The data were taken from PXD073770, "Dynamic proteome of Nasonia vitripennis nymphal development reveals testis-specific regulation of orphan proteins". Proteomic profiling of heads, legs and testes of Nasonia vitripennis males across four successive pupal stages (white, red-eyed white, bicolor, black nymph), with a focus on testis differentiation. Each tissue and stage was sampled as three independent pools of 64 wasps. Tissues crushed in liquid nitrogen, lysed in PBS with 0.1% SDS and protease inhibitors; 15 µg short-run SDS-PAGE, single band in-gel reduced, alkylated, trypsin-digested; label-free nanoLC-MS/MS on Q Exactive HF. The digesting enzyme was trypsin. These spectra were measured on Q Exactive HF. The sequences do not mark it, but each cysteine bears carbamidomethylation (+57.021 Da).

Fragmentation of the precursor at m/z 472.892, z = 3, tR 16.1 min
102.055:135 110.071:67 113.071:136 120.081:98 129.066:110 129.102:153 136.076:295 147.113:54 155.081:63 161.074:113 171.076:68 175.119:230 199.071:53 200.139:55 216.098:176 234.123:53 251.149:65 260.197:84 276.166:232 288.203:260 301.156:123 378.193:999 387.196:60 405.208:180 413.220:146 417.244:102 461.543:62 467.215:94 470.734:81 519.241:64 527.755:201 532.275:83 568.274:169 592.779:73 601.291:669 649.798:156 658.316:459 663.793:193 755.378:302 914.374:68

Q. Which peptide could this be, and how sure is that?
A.
1. TNFNDRHDEIR, probability 99%

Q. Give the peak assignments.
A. 601.291 = y9++, 658.316 = y10++, 288.203 = y2+, 175.119 = y1+, 527.755 = y8++, 216.098 = b2+, 649.798 = y10-NH3++, 413.220 = y6++, 102.055 = imm. E, 417.244 = y3+, 120.081 = imm. F, 467.215 = precursor-NH3+++, 532.275 = y4+, 470.734 = y7++, 592.779 = y9-NH3++, 110.071 = imm. H, 519.241 = y8-NH3++, 199.071 = b2-NH3+